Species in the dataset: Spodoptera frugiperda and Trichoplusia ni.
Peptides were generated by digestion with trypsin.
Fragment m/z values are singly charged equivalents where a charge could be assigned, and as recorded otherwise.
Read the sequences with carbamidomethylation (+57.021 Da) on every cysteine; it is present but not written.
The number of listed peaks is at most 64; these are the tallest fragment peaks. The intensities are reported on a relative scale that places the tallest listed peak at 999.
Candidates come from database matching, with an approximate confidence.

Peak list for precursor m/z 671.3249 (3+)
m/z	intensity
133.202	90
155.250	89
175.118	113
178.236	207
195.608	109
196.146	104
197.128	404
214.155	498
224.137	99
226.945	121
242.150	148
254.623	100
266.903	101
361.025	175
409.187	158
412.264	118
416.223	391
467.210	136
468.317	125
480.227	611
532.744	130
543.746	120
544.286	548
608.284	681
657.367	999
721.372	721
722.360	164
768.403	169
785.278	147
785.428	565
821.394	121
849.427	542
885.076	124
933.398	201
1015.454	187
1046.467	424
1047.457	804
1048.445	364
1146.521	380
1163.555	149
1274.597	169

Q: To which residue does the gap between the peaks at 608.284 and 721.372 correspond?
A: Delta = 113.088; match: leucine or isoleucine (L/I) (residue mass 113.084).

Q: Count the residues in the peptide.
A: A total of 17 residues.

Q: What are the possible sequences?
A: QLEQAHNENVQLQASM(ox)R 99%

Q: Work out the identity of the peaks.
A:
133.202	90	?
155.250	89	?
175.118	113	y1
178.236	207	?
195.608	109	?
196.146	104	?
197.128	404	?
214.155	498	a2
224.137	99	b2-H2O
226.945	121	?
242.150	148	b2
254.623	100	?
266.903	101	?
361.025	175	?
409.187	158	y3
412.264	118	?
416.223	391	?
467.210	136	b8-NH3²⁺
468.317	125	?
480.227	611	y4
532.744	130	b9²⁺
543.746	120	?
544.286	548	y5-CH4SO
608.284	681	y5
657.367	999	y6-CH4SO
721.372	721	y6
722.360	164	?
768.403	169	?
785.278	147	?
785.428	565	y7-CH4SO
821.394	121	b7
849.427	542	y7
885.076	124	?
933.398	201	b8-NH3
1015.454	187	?
1046.467	424	b9-H2O
1047.457	804	b9-NH3
1048.445	364	?
1146.521	380	b10-NH3
1163.555	149	b10
1274.597	169	b11-NH3